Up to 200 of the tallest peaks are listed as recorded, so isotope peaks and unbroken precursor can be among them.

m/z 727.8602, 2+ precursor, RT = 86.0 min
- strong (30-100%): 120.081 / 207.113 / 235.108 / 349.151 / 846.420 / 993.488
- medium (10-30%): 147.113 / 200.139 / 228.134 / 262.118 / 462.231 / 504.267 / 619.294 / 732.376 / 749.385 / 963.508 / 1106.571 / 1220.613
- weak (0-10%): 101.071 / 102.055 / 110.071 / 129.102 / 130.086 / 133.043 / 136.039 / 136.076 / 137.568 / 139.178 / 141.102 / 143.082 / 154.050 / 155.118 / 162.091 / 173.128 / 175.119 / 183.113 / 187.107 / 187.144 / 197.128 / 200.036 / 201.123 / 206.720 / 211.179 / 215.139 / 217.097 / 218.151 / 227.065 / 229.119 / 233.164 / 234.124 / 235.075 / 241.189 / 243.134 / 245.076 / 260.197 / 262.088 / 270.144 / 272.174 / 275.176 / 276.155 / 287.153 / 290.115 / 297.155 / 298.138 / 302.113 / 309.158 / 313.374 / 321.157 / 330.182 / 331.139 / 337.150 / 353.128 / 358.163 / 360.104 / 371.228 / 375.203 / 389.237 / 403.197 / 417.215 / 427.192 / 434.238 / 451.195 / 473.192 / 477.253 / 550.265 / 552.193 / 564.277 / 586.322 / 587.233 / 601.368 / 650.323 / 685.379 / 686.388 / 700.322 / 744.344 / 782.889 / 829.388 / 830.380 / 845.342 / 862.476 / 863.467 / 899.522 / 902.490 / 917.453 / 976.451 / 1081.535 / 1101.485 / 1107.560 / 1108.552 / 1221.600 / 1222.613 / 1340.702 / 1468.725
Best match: SFNLFNLDDELK (0.99)
Chemical formula: C66H99N15O22
Intensity explained: 75%
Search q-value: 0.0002
Protein: Dynein-1, subspecies f (Dhc98D, Q9VAV5)
Species: Drosophila melanogaster
Observed mass: 1453.706 Da
Assignments:
  102.06 E immonium
  120.08 F immonium
  129.10 y1-H2O+
  130.09 y1-NH3+
  147.11 y1+
  200.14 int(NL-CO)
  201.12 int(LD-CO)
  207.11 a2+
  215.14 int(EL-CO)
  217.10 b2-H2O+
  227.07 int(DE-H2O)
  228.13 int(NL)
  229.12 int(LD)
  234.12 int(FN-CO)
  235.11 b2+
  243.13 int(EL)
  245.08 int(DE)
  260.20 y2+
  262.12 int(FN)
  321.16 a3+
  331.14 b3-H2O+
  349.15 b3+
  358.16 int(DEL)
  360.10 int(DDE)
  371.23 y3-H2O+
  375.20 int(FNL)
  389.24 y3+
  434.24 a4+
  462.23 b4+
  504.27 y4+
  619.29 y5+
  732.38 y6+
  829.39 y7-NH3+
  846.42 y7+
  993.49 y8+
  1106.57 y9+
  1220.61 y10+

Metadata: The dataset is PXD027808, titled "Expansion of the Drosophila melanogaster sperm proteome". Source organism: Drosophila melanogaster. Conditions of this sample: strain: w1118; material: sperm from seminal vesicles; time: 7 days old; medium: cornmeal medium. The enzyme used for digestion was trypsin. Instrument for these spectra: Q Exactive.